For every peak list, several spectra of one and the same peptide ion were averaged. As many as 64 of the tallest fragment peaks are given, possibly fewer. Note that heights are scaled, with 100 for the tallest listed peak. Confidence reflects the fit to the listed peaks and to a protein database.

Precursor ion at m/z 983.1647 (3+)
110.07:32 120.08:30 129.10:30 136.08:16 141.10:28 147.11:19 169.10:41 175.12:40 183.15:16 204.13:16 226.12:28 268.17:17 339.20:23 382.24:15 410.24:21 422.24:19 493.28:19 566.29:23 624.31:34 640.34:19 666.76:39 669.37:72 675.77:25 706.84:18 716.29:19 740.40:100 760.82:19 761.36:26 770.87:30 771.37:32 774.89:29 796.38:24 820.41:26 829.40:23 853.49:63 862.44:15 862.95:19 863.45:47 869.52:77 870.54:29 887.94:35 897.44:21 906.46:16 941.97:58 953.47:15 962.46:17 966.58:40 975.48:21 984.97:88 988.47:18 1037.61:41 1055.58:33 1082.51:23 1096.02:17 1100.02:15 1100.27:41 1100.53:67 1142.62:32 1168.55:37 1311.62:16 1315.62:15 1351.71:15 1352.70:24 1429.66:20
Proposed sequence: PAANAQVTAAPQAITLNFSEGVETGFSGAK
Estimated probability: 60%
Competing matches: none of these (40%)
Interpreted peaks: b(2) = 169.10, y(12) = 1168.55, imm(F) = 120.08, y(1)-H2O = 129.10, a(2) = 141.10, y(8) = 796.38, y(6) = 566.29, b(11)-NH3 = 975.48, y(14) = 1429.66, y(1) = 147.11, y(13) = 1315.62

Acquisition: Organism of origin: Escherichia coli. Dissociation method: HCD.